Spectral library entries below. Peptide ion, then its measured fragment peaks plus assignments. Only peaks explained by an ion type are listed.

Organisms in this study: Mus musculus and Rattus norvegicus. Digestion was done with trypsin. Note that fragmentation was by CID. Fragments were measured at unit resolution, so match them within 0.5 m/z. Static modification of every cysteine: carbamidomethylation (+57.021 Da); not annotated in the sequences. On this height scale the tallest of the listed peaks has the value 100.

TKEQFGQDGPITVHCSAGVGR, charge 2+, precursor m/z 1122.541
388.2,3[y4] 546.3,7[y6] 673.3,2[b6-H2O] 802.4,3[b7-NH3] 819.4,3[b7]
916.5,4[b8-H2O] 917.4,7[b8-NH3] 918.3,3[b8-NH3+i] 934.4,46[b8] 935.4,20[b8+i]
1043.5,29[y10] 1044.5,15[y10+i] 1184.6,3[b11-NH3] 1185.6,2[b11-NH3+i] 1201.6,6[b11]
1202.6,2[b11+i] 1253.6,11[y12] 1254.6,5[y12+i] 1292.6,3[y13-H2O] 1293.7,4[y13-NH3]
1310.6,100[y13] 1311.6,69[y13+i] 1408.7,2[y14-NH3] 1425.7,9[y14] 1426.6,10[y14+i]
1553.7,3[y15] 1554.6,3[y15+i] 1610.8,8[y16] 1698.8,3[b15] 1699.8,3[b15+i]
1785.8,1[b16] 1856.8,3[b17] 1857.7,1[b17+i]
Match confidence: 0.99